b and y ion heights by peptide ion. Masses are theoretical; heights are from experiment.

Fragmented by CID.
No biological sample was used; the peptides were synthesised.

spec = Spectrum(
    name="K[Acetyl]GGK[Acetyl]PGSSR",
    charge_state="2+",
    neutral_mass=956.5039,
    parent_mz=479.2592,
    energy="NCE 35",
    ms2=[(228.134, 6, "b2"), (262.151, 3, "y2"), (285.156, 6, "b3"), (349.183, 2, "y3"), (406.204, 3, "y4"), (455.261, 54, "b4"), (503.257, 100, "y5"), (552.314, 1, "b5"), (609.336, 1, "b6"), (673.363, 3, "y6"), (696.367, 2, "b7"), (730.384, 11, "y7"), (787.406, 7, "y8")]
)

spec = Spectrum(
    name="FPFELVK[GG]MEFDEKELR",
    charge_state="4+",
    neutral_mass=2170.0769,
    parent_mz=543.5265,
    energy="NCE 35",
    ms2=[(175.119, 1, "y1"), (245.128, 4, "b2"), (273.174, 2, "y4++"), (288.203, 9, "y2"), (337.695, 27, "y5++"), (392.197, 1, "b3"), (395.209, 1, "y6++"), (399.525, 2, "y9+++"), (417.246, 5, "y3"), (468.743, 13, "y7++"), (480.238, 57, "y10+++"), (488.269, 6, "b7++"), (513.261, 21, "y11+++"), (521.239, 6, "b4"), (533.264, 16, "y8++"), (550.956, 3, "y12+++"), (593.970, 1, "y13+++"), (598.784, 100, "y9++"), (618.310, 2, "b9++"), (628.634, 2, "b14+++"), (634.324, 16, "b5"), (642.992, 41, "y14+++"), (674.383, 2, "y5"), (675.343, 67, "y15+++"), (691.844, 2, "b10++"), (719.853, 20, "y10++"), (733.392, 24, "b6"), (749.358, 23, "b11++"), (769.388, 4, "y11++"), (825.930, 3, "y12++"), (890.451, 2, "y13++"), (936.479, 1, "y7"), (975.530, 1, "b7")]
)

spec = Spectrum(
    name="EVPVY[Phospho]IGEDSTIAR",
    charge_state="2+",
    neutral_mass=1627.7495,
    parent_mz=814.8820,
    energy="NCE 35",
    ms2=[(425.239, 1, "b4"), (460.288, 1, "y4"), (547.320, 2, "y5"), (662.347, 2, "y6"), (668.269, 2, "b5"), (700.826, 100, "y12++"), (750.361, 4, "y13++"), (781.353, 3, "b6"), (791.389, 4, "y7"), (848.411, 11, "y8"), (961.495, 7, "y9"), (967.417, 1, "b8"), (1204.525, 4, "y10"), (1400.646, 1, "y12")]
)

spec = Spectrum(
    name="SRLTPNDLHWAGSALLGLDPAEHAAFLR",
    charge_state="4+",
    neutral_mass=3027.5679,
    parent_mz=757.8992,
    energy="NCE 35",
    ms2=[(244.140, 1, "b2"), (288.203, 2, "y2"), (357.224, 3, "b3"), (407.544, 1, "b10+++"), (413.888, 3, "y11+++"), (422.227, 3, "y7++"), (431.223, 2, "b11+++"), (432.895, 1, "y12+++"), (435.271, 7, "y3"), (449.243, 2, "b8++"), (457.746, 3, "y8++"), (458.272, 4, "b4"), (470.589, 4, "y13+++"), (479.241, 2, "b13+++"), (506.309, 100, "y4"), (508.284, 4, "y14+++"), (517.773, 13, "b9++"), (531.963, 2, "y15+++"), (540.615, 3, "b15+++"), (555.325, 3, "b5"), (560.974, 2, "y16+++"), (563.786, 9, "y10++"), (577.346, 16, "y5"), (578.309, 7, "b16+++"), (579.981, 6, "y17+++"), (597.316, 12, "b17+++"), (603.660, 15, "y18+++"), (610.812, 23, "b10++"), (620.328, 5, "y11++"), (635.011, 6, "b18+++"), (646.331, 34, "b11++"), (648.838, 24, "y12++"), (665.686, 9, "y19+++"), (669.368, 4, "b6"), (673.353, 8, "b19+++"), (674.841, 18, "b12++"), (705.380, 23, "y13++"), (711.373, 25, "y20+++"), (714.405, 24, "y6"), (718.357, 12, "b13++"), (729.383, 14, "b21+++"), (749.067, 33, "y21+++"), (761.922, 2, "y14++"), (772.397, 3, "b22+++"), (784.395, 43, "b7"), (787.410, 5, "y22+++"), (797.441, 11, "y15++"), (810.418, 38, "b15++"), (818.084, 10, "b23+++"), (825.424, 7, "y23+++"), (840.957, 11, "y16++"), (841.763, 11, "b24+++"), (843.447, 12, "y7"), (857.775, 9, "y24+++"), (865.442, 13, "b25+++"), (866.960, 35, "b16++"), (869.468, 21, "y17++"), (891.458, 4, "y25+++"), (895.471, 34, "b17++"), (897.479, 29, "b8"), (904.986, 51, "y18++"), (914.484, 10, "y8"), (952.013, 9, "b18++"), (952.159, 11, "b27+++"), (981.186, 6, "y27+++"), (998.026, 41, "y19++"), (1009.526, 75, "b19++"), (1011.537, 44, "y9"), (1034.538, 11, "b9"), (1066.555, 6, "y20++"), (1093.571, 3, "b21++"), (1123.097, 2, "y21++"), (1126.564, 11, "y10"), (1158.093, 4, "b22++"), (1220.617, 2, "b10"), (1239.648, 2, "y11"), (1291.654, 2, "b11"), (1296.670, 6, "y12"), (1297.659, 4, "b25++"), (1409.754, 2, "y13")]
)

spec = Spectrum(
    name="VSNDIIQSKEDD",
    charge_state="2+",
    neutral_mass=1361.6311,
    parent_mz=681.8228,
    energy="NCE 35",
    ms2=[(249.072, 13, "y2"), (301.151, 3, "b3"), (361.154, 1, "y6++"), (378.114, 7, "y3"), (416.178, 22, "b4"), (417.696, 1, "y7++"), (474.238, 1, "y8++"), (493.269, 3, "b9++"), (506.209, 29, "y4"), (529.262, 42, "b5"), (531.751, 1, "y9++"), (557.791, 14, "b10++"), (588.773, 14, "y10++"), (593.241, 75, "y5"), (615.304, 64, "b11++"), (632.289, 17, "y11++"), (642.346, 37, "b6"), (721.300, 60, "y6"), (770.404, 31, "b7"), (834.384, 100, "y7"), (857.436, 12, "b8"), (947.468, 19, "y8"), (985.531, 18, "b9"), (1062.495, 9, "y9"), (1114.574, 28, "b10"), (1176.538, 10, "y10"), (1229.601, 2, "b11"), (1263.570, 3, "y11")]
)

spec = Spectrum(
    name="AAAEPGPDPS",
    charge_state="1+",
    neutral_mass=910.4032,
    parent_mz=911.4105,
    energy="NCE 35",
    ms2=[(415.182, 2, "y4"), (472.204, 1, "y5"), (569.257, 100, "y6"), (698.299, 3, "y7"), (709.315, 13, "b8"), (806.368, 6, "b9")]
)

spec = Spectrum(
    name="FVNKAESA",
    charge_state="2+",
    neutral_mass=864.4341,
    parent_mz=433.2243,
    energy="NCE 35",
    ms2=[(177.087, 11, "y2"), (247.144, 37, "b2"), (306.130, 1, "y3"), (359.690, 2, "y7++"), (361.187, 3, "b3"), (377.167, 1, "y4"), (388.701, 18, "b7++"), (489.282, 2, "b4"), (505.262, 4, "y5"), (560.319, 2, "b5"), (619.305, 100, "y6"), (689.362, 23, "b6"), (718.373, 4, "y7"), (776.394, 6, "b7")]
)

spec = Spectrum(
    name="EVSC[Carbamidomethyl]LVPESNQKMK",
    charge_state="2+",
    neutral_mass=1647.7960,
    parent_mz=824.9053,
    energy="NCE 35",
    ms2=[(316.150, 1, "b3"), (406.248, 1, "y3"), (476.181, 2, "b4"), (481.242, 2, "y8++"), (530.776, 2, "y9++"), (534.307, 3, "y4"), (589.265, 9, "b5"), (648.350, 2, "y5"), (667.334, 10, "y11++"), (686.332, 2, "b12++"), (688.333, 10, "b6"), (710.850, 7, "y12++"), (735.382, 8, "y6"), (751.853, 3, "b13++"), (760.384, 20, "y13++"), (785.386, 3, "b7"), (864.424, 1, "y7"), (914.429, 1, "b8"), (961.477, 100, "y8"), (1001.461, 1, "b9"), (1060.546, 13, "y9"), (1173.630, 3, "y10"), (1333.660, 1, "y11"), (1371.657, 1, "b12")]
)

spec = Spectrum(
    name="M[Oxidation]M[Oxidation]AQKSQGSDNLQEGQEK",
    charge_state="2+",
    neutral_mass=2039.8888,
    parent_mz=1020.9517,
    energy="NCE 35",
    ms2=[(461.235, 27, "y4"), (494.174, 9, "b4"), (590.278, 18, "y5"), (718.337, 18, "y6"), (831.421, 9, "y7"), (837.359, 18, "b7"), (873.916, 27, "y16++"), (945.464, 100, "y8"), (947.899, 45, "b17++"), (981.413, 9, "b9"), (1060.491, 18, "y9"), (1096.440, 45, "b10"), (1147.523, 18, "y10"), (1204.544, 55, "y11"), (1332.603, 9, "y12"), (1419.635, 91, "y13"), (1451.625, 9, "b13"), (1547.730, 27, "y14"), (1580.668, 27, "b14")]
)